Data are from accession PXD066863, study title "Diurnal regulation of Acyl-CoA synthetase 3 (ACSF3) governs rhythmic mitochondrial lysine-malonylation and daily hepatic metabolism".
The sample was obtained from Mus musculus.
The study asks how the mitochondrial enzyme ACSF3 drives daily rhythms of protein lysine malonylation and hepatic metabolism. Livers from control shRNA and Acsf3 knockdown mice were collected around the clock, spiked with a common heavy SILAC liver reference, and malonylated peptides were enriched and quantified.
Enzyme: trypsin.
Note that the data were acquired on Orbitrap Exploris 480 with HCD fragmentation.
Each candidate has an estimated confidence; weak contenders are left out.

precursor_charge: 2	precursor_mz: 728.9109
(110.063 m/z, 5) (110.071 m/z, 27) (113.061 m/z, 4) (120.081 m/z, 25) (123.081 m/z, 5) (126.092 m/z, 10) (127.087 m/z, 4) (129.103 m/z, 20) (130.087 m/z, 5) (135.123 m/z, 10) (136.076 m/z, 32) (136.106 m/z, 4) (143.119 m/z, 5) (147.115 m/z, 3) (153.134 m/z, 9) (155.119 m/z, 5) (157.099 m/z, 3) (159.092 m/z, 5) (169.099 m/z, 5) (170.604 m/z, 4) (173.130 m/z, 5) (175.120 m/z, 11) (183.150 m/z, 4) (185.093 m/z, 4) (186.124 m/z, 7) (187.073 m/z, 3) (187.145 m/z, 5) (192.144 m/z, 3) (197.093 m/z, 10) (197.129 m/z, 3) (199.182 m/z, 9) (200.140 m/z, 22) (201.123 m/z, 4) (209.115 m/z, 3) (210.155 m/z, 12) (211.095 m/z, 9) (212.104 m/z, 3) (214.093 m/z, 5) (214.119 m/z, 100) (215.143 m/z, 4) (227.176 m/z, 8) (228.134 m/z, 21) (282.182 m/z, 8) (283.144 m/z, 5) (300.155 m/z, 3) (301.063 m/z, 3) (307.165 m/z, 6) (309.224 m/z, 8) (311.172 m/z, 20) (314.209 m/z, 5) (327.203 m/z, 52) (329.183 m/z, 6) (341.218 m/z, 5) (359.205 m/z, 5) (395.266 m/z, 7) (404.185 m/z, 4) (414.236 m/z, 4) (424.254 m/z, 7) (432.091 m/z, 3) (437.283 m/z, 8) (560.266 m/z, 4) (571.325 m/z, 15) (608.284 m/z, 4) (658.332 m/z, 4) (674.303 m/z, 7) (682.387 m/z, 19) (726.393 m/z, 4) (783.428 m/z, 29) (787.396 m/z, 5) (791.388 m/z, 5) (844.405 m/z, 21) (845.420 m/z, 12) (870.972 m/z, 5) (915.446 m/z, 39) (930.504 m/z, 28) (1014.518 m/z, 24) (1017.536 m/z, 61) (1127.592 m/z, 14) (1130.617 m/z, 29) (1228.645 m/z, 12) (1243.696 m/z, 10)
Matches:
- VNLLSFTGSTQVGK(+6.02) 99%
Mods: a heavy SILAC label on K14 | Elemental formula: C58[13C]6H107N17O21 | Calculated monoisotopic mass: 1455.8029 Da | Mass error: +3.0 ppm | Intensity explained: 58% | Backbone bonds with an ion: 10 of 13 | Precursor neutral mass: 1455.807 Da | Order not fixed by the main ion series: V1-N2, G8-T10
Assignments: 153.134 is y1 | 210.155 is y2 | 309.224 is y3 | 437.283 is y4 | 682.387 is y7 | 783.428 is y8 | 930.504 is y9 | 1017.536 is y10 | 1130.617 is y11 | 1243.696 is y12 | 214.119 is b2 | 327.203 is b3 | 135.123 is y1-H2O | 136.106 is y1-NH3 | 192.144 is y2-H2O | 197.093 is b2-NH3 | 186.124 is a2 | 129.103 is int. VG-CO | 157.099 is int. VG | 173.130 is int. LS-CO | 199.182 is int. LL-CO | 200.140 is int. NL-CO | 201.123 is int. LS | 227.176 is int. LL | 228.134 is int. NL | 311.172 is int. TQV-H2O | 314.209 is int. LLS | 329.183 is int. TQV | 341.218 is int. NLL | 120.081 is imm(F)